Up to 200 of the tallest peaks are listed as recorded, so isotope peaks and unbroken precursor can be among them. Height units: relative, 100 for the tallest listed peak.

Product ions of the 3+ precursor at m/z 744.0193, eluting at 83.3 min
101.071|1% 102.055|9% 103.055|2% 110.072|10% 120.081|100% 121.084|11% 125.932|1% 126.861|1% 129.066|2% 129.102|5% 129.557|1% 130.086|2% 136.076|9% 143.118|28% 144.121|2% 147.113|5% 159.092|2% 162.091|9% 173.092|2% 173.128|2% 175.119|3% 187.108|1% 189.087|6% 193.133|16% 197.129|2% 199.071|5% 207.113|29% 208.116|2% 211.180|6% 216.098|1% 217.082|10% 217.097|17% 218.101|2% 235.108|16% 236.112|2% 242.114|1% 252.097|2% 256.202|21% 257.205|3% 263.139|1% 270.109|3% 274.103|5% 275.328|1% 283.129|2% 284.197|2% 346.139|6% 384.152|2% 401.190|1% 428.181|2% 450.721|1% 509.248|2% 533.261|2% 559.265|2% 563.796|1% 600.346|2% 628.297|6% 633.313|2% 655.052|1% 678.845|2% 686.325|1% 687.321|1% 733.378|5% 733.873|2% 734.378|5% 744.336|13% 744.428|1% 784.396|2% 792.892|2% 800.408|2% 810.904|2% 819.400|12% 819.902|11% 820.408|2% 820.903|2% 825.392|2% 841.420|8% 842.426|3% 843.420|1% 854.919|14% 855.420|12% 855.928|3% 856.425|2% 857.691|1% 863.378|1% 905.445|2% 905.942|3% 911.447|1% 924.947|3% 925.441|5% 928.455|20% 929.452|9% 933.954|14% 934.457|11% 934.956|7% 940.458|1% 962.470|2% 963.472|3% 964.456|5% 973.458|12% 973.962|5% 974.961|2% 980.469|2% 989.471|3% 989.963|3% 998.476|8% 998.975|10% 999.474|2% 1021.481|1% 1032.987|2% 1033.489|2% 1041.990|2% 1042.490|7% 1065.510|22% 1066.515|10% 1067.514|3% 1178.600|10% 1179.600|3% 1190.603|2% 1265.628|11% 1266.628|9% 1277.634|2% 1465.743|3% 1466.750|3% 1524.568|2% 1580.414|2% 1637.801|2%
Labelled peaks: 101.07 [AG-28 internal] | 102.06 [immonium E] | 110.07 [immonium H] | 120.08 [immonium F] | 121.08 [immonium F M+1] | 129.07 [AG internal] | 136.08 [immonium Y] | 173.09 [TA internal] | 189.09 [SE-28 internal] | 199.07 [SE-18 internal] | 207.11 [a(2)] | 208.12 [a(2) M+1] | 217.08 [SE internal] | 217.10 [b(2)-18] | 218.10 [b(2)-18 M+1] | 235.11 [b(2)] | 236.11 [b(2) M+1] | 274.10 [SEG internal] | 283.13 [y(2)] | 346.14 [b(3)-18] | 533.26 [y(9)(2+)] | 628.30 [y(5)] | 633.31 [y(11)(2+)] | 733.38 [y(13)(2+)] | 733.87 [y(13)(2+) M+1] | 784.40 [y(6)] | 819.40 [y(15)(2+)] | 819.90 [y(15)(2+) M+1] | 820.41 [y(15)(2+) M+2] | 820.90 [y(15)(2+) M+3] | 841.42 [y(7)] | 842.43 [y(7) M+1] | 854.92 [y(16)(2+)] | 855.42 [y(16)(2+) M+1] | 855.93 [y(16)(2+) M+2] | 856.43 [y(16)(2+) M+3] | 905.45 [y(17)(2+)] | 905.94 [y(17)(2+) M+1] | 924.95 [y(18)-18(2+)] | 925.44 [y(18)-17(2+)] | 928.46 [y(8)] | 929.45 [y(8) M+1] | 933.95 [y(18)(2+)] | 934.46 [y(18)(2+) M+1] | 934.96 [y(18)(2+) M+2] | 989.47 [y(19)-18(2+)] | 998.48 [y(19)(2+)] | 998.98 [y(19)(2+) M+1] | 999.47 [y(19)(2+) M+2] | 1032.99 [y(20)-18(2+)] | 1033.49 [y(20)-18(2+) M+1] | 1041.99 [y(20)(2+)] | 1065.51 [y(9)] | 1066.52 [y(9) M+1] | 1067.51 [y(9) M+2] | 1178.60 [y(10)] | 1179.60 [y(10) M+1] | 1265.63 [y(11)] | 1266.63 [y(11) M+1] | 1465.74 [y(13)] | 1466.75 [y(13) M+1] | 1637.80 [y(15)]
Interpretation: FSEGTAGDSLSLHSGRPFTTY
Match confidence: confident, 99%
Modified residues: none; Share of listed intensity explained: 69%; Backbone bonds with an ion: 15 of 20; Order taken from the database: G7-D8, S9-L10, P17-T19, T20-Y21

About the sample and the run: Source organism: Homo sapiens. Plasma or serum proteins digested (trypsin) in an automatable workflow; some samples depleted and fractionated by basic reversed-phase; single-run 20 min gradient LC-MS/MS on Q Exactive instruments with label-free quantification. Sample conditions: extract: depleted plasma, basic reversed-phase peptide fraction; fraction: 1. MS2 fragmentation method: HCD.